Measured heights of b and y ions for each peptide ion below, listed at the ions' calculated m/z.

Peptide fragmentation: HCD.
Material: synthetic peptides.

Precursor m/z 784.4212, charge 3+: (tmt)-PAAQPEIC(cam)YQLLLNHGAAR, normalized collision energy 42
175.119|160 (y1), 246.156|20 (y2), 256.140|20 (y5^2+), 317.193|10 (y3), 374.215|140 (y4), 398.260|230 (b2), 469.297|420 (b3), 511.274|90 (y5)
597.356|1000 (b4), 625.316|130 (y6), 694.409|10 (b5), 738.401|160 (y7), 823.451|350 (b6), 851.485|150 (y8), 936.535|120 (b7), 964.569|100 (y9)
1092.627|50 (y10), 1096.566|40 (b8), 1255.691|30 (y11), 1259.629|10 (b9), 1415.721|20 (y12)

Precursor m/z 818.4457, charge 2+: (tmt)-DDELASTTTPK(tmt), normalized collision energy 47
345.197|430 (b1), 376.276|270 (y1), 460.224|1000 (b2), 473.328|550 (y2), 574.376|30 (y3), 589.267|690 (b3), 702.351|270 (b4), 773.388|170 (b5)
860.420|60 (b6), 961.468|10 (b7)

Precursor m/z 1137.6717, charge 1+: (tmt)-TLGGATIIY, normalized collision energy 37
295.165|20 (y2), 331.218|470 (b1), 444.302|280 (b2), 501.323|230 (b3), 558.345|470 (b4), 629.382|710 (b5), 730.430|1000 (b6), 843.514|280 (b7)
956.598|80 (b8)

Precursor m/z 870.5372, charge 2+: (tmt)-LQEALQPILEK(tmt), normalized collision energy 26
343.254|250 (b1), 376.276|420 (y1), 471.313|170 (b2), 505.318|150 (y2), 600.355|300 (b3), 618.402|200 (y3), 671.393|220 (b4), 784.477|430 (b5)
828.539|970 (y5), 912.535|1000 (b6), 956.598|260 (y6), 1069.682|170 (y7), 1122.672|110 (b8), 1140.719|210 (y8), 1235.756|90 (b9), 1269.762|140 (y9)
1364.799|210 (b10), 1397.820|200 (y10)

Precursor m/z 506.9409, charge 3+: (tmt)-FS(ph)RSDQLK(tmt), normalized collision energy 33
350.673|60 (b3^2+), 366.726|150 (y4^2+), 376.276|830 (y1), 377.239|30 (b1), 451.702|330 (b5^2+), 488.293|290 (y6^2+), 489.360|510 (y2), 515.731|110 (b6^2+)
572.273|40 (b7^2+), 617.418|1000 (y3), 732.445|50 (y4), 819.477|60 (y5)

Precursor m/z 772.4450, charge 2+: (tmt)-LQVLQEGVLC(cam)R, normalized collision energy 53
175.119|430 (y1), 335.150|100 (y2), 343.254|820 (b1), 431.216|90 (y7^2+), 448.234|40 (y3), 471.313|1000 (b2), 547.302|10 (y4), 570.381|440 (b3)
604.324|80 (y5), 683.465|140 (b4), 811.524|50 (b5), 940.567|10 (b6)

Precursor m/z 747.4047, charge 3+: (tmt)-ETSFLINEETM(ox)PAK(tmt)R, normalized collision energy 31
175.119|391 (y1), 350.737|420 (y4^2+), 359.213|406 (b1), 424.255|43 (y5^2+), 460.260|203 (b2), 474.779|377 (y6^2+), 539.300|246 (y7^2+), 547.292|174 (b3)
603.821|43 (y8^2+), 660.843|130 (y9^2+), 694.361|826 (b4), 700.467|333 (y4), 717.385|232 (y10^2+), 773.927|87 (y11^2+), 807.445|1000 (b5), 890.977|72 (y13^2+)
920.529|667 (b6), 941.501|188 (y14^2+), 1033.548|217 (b14^2+), 1034.572|464 (b7), 1163.615|406 (b8), 1206.635|261 (y8), 1292.657|275 (b9), 1320.678|72 (y9)
1393.705|87 (b10)

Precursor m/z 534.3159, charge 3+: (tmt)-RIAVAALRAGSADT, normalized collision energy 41
120.066|1000 (y1), 235.092|429 (y2), 250.181|714 (b2^2+), 285.700|214 (b3^2+), 335.234|143 (b4^2+), 370.753|143 (b5^2+), 406.271|321 (b6^2+), 462.813|286 (b7^2+)
540.864|71 (b8^2+), 604.893|71 (b10^2+), 648.409|179 (b11^2+), 683.928|214 (b12^2+), 741.441|571 (b13^2+), 790.405|143 (y8), 811.535|71 (b6), 861.442|179 (y9)
932.480|250 (y10), 1031.548|107 (y11), 1102.585|107 (y12)

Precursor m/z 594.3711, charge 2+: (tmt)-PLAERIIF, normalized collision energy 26
166.086|120 (y1), 279.170|70 (y2), 398.748|290 (b5^2+), 440.307|90 (b2), 455.290|170 (b6^2+), 511.344|120 (b3), 511.832|1000 (b7^2+), 548.355|150 (y4)
640.387|210 (b4), 748.435|110 (y6), 861.519|60 (y7)

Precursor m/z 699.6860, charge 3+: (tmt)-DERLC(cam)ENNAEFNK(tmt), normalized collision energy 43
315.674|330 (b3^2+), 345.197|1000 (b1), 372.216|70 (b4^2+), 376.276|880 (y1), 452.231|110 (b5^2+), 474.240|370 (b2), 490.319|850 (y2), 516.753|180 (b6^2+)
573.774|400 (b7^2+), 630.341|120 (b3), 630.796|810 (b8^2+), 637.387|660 (y3), 666.314|200 (b9^2+), 730.836|250 (b10^2+), 743.425|50 (b4), 766.430|250 (y4)
804.370|40 (b11^2+), 837.467|120 (y5), 861.391|30 (b12^2+), 876.930|90 (y12^2+), 903.456|30 (b5), 951.510|50 (y6), 1032.498|60 (b6), 1065.553|20 (y7)
1146.541|70 (b7), 1260.584|30 (b8), 1460.664|40 (b10)